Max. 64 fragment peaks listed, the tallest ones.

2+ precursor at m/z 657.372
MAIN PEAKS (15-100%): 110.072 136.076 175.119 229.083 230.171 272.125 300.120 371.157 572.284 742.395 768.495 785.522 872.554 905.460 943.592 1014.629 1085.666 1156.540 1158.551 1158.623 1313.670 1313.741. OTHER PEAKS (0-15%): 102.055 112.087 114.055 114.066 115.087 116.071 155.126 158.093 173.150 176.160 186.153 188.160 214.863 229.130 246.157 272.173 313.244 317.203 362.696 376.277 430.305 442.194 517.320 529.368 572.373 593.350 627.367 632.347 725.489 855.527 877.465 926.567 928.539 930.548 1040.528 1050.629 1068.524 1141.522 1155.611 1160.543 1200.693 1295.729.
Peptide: (ac)-ADAAASPVGK(tmt)R
Conf.: 99%
Mods: acetylation on the N-terminus and a TMT 6/10/11-plex tag on K10
Molecular formula: C53[13C]4H97N16[15N]O18
Calculated monoisotopic mass: 1312.7302 Da
Explained intensity: 55%
Cleavages seen: 7 of 10
Stretches of unproven order: P7-K10
Assigned peaks:
y1+	175.119
y5+	785.522
y6+	872.554
y7+	943.592
y8+	1014.629
y9+	1085.666
y10+	1200.693
b1+	114.055
b2+	229.083
b3+	300.120
b4+	371.157
b5+	442.194
y1-NH3+	158.093
y3-NH3+	572.373
y5-NH3+	768.495
y6-NH3+	855.527
y7-NH3+	926.567
a3+	272.125
precursor+	1313.741
R-NH3 immonium	112.087
whole tag	230.171

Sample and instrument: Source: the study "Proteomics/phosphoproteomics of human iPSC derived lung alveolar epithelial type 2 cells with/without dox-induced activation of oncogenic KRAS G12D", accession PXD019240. The sample was obtained from Homo sapiens. Sample conditions: strain: iPSC line with NKX2-1 GFP and SFTPC tdTomato reporters; material: iPSC-derived alveolar epithelial type 2 cells; genotype: doxycycline-inducible KRAS G12D in AAVS1; extract: whole proteome; tmt mix: doxycycline vs vehicle. The peptides come from proteins digested with trypsin. Measured on Q Exactive HF-X. The peak lists were processed by MaxQuant, which moves fragments of known charge to their 1+ m/z.